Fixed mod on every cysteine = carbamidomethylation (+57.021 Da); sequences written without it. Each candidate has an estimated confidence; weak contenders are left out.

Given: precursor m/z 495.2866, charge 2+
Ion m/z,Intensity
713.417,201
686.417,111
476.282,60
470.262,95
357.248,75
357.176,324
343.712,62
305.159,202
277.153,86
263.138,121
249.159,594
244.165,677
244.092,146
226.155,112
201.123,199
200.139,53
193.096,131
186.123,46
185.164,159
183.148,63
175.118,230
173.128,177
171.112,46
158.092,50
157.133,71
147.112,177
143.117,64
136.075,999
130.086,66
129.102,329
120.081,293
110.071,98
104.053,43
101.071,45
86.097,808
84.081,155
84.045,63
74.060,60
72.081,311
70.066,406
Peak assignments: 147.112: y1 | 244.165: y2 | 357.248: y3 | 713.417: y6 | 277.153: b2 | 129.102: y1-H2O | 130.086: y1-NH3 | 226.155: y2-H2O | 249.159: a2 | 244.092: DQ internal | 357.176: IDQ internal | 470.262: IDQI internal | 70.066: imm(P) | 84.045: imm(Q-NH3) | 84.081: imm(K-NH3) | 86.097: imm(L/I) | 101.071: imm(Q) | 136.075: imm(Y)
Best candidate: YIDQIIPK
Est. probability: 0.99
Not ruled out: none in contention
Calculated monoisotopic mass: 988.5593 Da | Precursor mass error: -0.7 ppm | Share of listed intensity explained: 67% | Cleavages seen: 4 of 7 | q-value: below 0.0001 | Organism: Nasonia vitripennis | Neutral mass: 988.559 Da

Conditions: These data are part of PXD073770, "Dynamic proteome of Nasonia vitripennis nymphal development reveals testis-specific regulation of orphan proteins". The analysed material came from Nasonia vitripennis. The protease here was trypsin. Note that the instrument was Q Exactive HF.